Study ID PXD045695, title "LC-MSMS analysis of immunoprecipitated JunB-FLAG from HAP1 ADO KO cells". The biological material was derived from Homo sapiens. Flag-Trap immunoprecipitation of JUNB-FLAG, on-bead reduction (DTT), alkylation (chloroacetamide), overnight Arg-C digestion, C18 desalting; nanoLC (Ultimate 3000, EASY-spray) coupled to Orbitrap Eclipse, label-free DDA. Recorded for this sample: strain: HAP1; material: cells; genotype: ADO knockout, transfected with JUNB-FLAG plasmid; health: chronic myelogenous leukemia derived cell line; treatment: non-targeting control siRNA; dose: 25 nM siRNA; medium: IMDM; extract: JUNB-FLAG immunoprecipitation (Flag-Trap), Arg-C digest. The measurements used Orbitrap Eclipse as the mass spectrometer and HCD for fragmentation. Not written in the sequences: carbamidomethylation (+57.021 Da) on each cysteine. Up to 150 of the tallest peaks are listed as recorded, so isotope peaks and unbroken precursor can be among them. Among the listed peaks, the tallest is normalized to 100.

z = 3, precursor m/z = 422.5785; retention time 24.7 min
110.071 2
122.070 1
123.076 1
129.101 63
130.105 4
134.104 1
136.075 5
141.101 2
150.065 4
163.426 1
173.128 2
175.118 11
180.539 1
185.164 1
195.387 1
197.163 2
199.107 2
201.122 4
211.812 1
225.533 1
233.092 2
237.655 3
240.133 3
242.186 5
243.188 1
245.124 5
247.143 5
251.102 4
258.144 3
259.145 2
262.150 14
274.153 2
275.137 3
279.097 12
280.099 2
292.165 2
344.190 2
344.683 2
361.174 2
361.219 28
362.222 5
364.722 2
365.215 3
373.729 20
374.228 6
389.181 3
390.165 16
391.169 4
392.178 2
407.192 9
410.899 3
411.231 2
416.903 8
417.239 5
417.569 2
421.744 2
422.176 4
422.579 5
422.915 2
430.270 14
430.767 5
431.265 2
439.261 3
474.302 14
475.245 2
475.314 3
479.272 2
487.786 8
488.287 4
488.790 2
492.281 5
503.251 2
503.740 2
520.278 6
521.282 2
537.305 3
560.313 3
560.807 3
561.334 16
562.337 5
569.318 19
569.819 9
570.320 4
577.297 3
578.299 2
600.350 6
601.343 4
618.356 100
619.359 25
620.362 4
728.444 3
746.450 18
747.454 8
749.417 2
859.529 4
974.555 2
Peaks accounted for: 175.118 is y1 +R, 262.150 is y2 +S, 361.219 is y3 +V, 474.302 is y4 +L, 237.655 is y4++, 561.334 is y5 +S, 618.356 is y6 +G, 746.450 is y7 +K, 373.729 is y7++, 859.529 is y8 +L, 430.270 is y8++, 974.555 is y9 +D, 487.786 is y9++, 569.318 is y10++ +Y, 292.165 is b2 +KY, 407.192 is b3 +D, 520.278 is b4 +L, 245.124 is y2-NH3, 344.190 is y3-NH3, 600.350 is y6-H2O, 728.444 is y7-H2O, 364.722 is y7-H2O++, 365.215 is y7-NH3++, 479.272 is y9-NH3++, 560.313 is y10-H2O++, 560.807 is y10-NH3++, 274.153 is b2-H2O, 275.137 is b2-NH3, 389.181 is b3-H2O, 390.165 is b3-NH3, 503.251 is b4-NH3, 344.683 is b6-NH3++, 537.305 is b10-H2O++, 492.281 is a4, 416.903 is prec-NH3+++, 422.579 is prec+++, 173.128 is internal SL-CO, 201.122 is internal SL, 240.133 is internal GSL-H2O, 242.186 is internal LK, 251.102 is internal YD-CO, 258.144 is internal GSL, 279.097 is internal YD, 392.178 is internal YDL, 136.075 is imm. Y, 243.188 is internal LK 13C, 280.099 is internal YD 13C, 362.222 is y3 13C, 374.228 is y7++ 13C, 391.169 is b3-NH3 13C, 417.239 is prec-NH3+++ 13C, 422.915 is prec+++ 13C, 488.287 is y9++ 13C, 488.790 is y9++ 13C2, 521.282 is b4 13C, 562.337 is y5 13C, 569.819 is y10++ 13C, 570.320 is y10++ 13C2, 619.359 is y6 13C, 620.362 is y6 13C2, 747.454 is y7 13C
Best hit: KYDLKGSLVSR
Probability correct: 0.99
Mods: none
Theoretical neutral mass: 1264.7139 Da
Error: -0.2 ppm
Explained intensity: 78%
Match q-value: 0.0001
Measured neutral mass: 1264.714 Da